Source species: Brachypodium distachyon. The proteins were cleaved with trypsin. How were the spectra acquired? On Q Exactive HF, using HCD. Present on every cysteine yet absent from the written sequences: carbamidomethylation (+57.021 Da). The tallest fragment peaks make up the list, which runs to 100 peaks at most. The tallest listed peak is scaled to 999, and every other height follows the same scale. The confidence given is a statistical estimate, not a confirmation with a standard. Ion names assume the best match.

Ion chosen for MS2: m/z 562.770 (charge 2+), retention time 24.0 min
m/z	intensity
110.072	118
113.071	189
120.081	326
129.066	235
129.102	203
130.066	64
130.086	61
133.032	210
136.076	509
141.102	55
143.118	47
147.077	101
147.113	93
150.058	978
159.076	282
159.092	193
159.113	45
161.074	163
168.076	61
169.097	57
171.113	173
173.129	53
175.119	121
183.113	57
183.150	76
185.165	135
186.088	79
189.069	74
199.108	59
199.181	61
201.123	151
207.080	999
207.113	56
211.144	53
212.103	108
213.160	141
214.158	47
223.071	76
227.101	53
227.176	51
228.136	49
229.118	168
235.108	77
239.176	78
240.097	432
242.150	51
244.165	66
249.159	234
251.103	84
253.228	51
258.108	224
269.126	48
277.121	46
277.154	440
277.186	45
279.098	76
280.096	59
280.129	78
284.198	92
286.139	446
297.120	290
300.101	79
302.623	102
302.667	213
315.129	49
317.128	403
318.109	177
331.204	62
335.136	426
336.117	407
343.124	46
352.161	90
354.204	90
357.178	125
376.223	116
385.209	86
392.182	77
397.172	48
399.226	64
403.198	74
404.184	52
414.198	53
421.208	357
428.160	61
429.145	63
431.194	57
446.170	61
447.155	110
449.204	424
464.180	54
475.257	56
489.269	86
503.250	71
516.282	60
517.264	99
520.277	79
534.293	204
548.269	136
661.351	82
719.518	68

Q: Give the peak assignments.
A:
- y1 +M, 150.058
- y2 +G, 207.080
- y3 +Q, 335.136
- y4 +E, 464.180
- b2 +LG, 171.113
- b3 +D, 286.139
- b4 +Y, 449.204
- b6 +LV, 661.351
- y2-H2O, 189.069
- y3-H2O, 317.128
- y3-NH3, 318.109
- y4-H2O, 446.170
- y4-NH3, 447.155
- b4-H2O, 431.194
- a2, 143.118
- a4, 421.208
- EQG-H2O internal, 297.120
- EQG internal, 315.129
- GDY internal, 336.117
- VEQ internal, 357.178
- YLV internal, 376.223
- DYL internal, 392.182
- VEQG internal, 414.198
- imm. Y, 136.076

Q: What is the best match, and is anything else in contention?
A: LGDYLVEQGM (firm, 98%)